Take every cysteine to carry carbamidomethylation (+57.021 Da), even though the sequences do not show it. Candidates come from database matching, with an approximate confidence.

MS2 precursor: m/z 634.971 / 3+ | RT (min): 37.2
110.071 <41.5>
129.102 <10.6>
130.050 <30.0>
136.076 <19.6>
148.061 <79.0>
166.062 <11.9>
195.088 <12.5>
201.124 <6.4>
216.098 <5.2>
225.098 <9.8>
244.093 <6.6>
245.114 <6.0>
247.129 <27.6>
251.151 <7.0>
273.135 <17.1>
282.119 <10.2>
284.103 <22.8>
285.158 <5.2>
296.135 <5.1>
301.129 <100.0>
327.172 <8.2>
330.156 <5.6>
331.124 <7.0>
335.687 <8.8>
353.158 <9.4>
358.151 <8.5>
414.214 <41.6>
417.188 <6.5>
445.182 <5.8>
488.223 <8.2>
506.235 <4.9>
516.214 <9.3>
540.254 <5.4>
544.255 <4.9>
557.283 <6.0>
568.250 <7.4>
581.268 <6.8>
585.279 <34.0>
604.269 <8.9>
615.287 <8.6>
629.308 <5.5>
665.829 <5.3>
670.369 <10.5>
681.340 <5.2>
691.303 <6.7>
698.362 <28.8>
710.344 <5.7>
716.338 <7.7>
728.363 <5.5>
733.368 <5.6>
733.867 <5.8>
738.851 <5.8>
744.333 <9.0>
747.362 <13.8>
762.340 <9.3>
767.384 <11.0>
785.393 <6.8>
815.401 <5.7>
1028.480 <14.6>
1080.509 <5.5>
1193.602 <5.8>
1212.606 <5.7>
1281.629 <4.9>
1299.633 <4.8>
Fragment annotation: 110.071 is imm(H); 130.050 is y1-H2O; 136.076 is imm(Y); 148.061 is y1; 195.088 is internal-HG; 201.124 is internal-LS; 216.098 is internal-SQ; 225.098 is internal-SH; 244.093 is internal-QD; 247.129 is y2; 251.151 is internal-HL; 273.135 is a2; 282.119 is internal-SHG; 285.158 is internal-LGN; 296.135 is internal-ASH; 301.129 is b2; 331.124 is internal-SQD; 353.158 is internal-ASHG; 358.151 is internal-HGY; 414.214 is b3; 445.182 is internal-SHGY; 506.235 is b9-NH3++; 557.283 is a5; 568.250 is b5-NH3; 585.279 is b5; 604.269 is y5; 670.369 is a6; 681.340 is b6-NH3; 691.303 is y6; 698.362 is b6; 738.851 is b14-NH3++; 744.333 is y7-H2O; 747.362 is b14++; 762.340 is y7; 767.384 is b7-H2O; 785.393 is b7; 1028.480 is b9; 1212.606 is b11; 1281.629 is b12-H2O; 1299.633 is b12
Likeliest peptide: YHLGNLSQDLASHGYVE (0.99)
Mods: none
Explained intensity: 78%
Bonds covered: 12 of 16
Measured neutral mass: 1901.891 Da

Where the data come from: Sample conditions: run type: standard. The technique used to fragment the peptides was HCD. Origin: chemical peptide synthesis.